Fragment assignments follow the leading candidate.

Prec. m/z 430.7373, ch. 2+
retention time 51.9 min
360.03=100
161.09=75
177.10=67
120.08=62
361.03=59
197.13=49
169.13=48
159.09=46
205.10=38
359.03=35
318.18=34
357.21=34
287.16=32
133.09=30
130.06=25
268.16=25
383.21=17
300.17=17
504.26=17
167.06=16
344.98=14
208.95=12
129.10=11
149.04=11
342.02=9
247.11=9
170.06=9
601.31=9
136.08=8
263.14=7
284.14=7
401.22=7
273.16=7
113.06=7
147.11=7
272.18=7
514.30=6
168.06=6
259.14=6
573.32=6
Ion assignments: y2 +AA 161.09 | y4 +PV 357.21 | b2 +GF 205.10 | b3 +I 318.18 | b4 +W 504.26 | b5 +P 601.31 | b3-H2O 300.17 | a2 177.10 | a5 573.32 | int. PV-CO 169.13 | int. PV 197.13 | int. PVA 268.16 | int. WP 284.14 | int. WPV 383.21 | Imm-F 120.08 | Imm-W 159.09
Ranking:
  GFIWPVAA (confidence 95%)
Mods: none
Molecular formula: C44H61N9O9
Calculated mass: 859.4592 Da
Error: +1.0 ppm
Matched intensity: 56%
Bonds covered: 5 of 7
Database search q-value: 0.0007
Measured neutral mass: 859.460 Da
Stretches of unproven order: G1-F2

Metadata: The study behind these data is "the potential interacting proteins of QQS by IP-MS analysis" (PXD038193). The sample was taken from Arabidopsis thaliana. Experimental condition: material: anthers; time: flower stage 12-15; genotype: QQS overexpression (35S:QQS-Flag); extract: anti-FLAG immunoprecipitation. The proteins underwent trypsin digestion. These are HCD spectra acquired on LTQ.